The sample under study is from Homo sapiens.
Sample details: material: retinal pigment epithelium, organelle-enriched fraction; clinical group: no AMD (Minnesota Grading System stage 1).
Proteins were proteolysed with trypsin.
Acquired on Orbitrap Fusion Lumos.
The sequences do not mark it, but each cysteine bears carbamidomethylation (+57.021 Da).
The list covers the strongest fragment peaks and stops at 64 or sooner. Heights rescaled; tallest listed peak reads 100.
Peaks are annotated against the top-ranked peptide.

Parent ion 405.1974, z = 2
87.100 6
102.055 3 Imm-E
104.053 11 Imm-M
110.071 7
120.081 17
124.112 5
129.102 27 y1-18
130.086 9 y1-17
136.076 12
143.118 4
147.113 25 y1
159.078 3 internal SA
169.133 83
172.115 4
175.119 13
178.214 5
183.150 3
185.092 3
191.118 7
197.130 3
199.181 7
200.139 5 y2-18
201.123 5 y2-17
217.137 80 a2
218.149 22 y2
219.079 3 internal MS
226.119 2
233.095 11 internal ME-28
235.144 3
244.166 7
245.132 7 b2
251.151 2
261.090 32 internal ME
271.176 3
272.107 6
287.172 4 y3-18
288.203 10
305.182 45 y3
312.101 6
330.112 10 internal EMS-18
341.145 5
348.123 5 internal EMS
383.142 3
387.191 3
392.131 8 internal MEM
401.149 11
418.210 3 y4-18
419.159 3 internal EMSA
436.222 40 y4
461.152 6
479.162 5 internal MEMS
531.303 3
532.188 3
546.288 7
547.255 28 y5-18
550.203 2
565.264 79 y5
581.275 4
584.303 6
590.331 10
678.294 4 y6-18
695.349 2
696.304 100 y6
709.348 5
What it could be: {"IMEMSAK": "high, 99%"}
Modifications: none
Chemical formula: C33H60N8O11S2
Calculated monoisotopic mass: 808.3823 Da
Precursor error: -2.5 ppm
Intensity explained: 67%
Bond coverage: 6 of 6
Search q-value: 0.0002
Source protein: 4-trimethylaminobutyraldehyde dehydrogenase (ALDH9A1, P49189)
Organism: Homo sapiens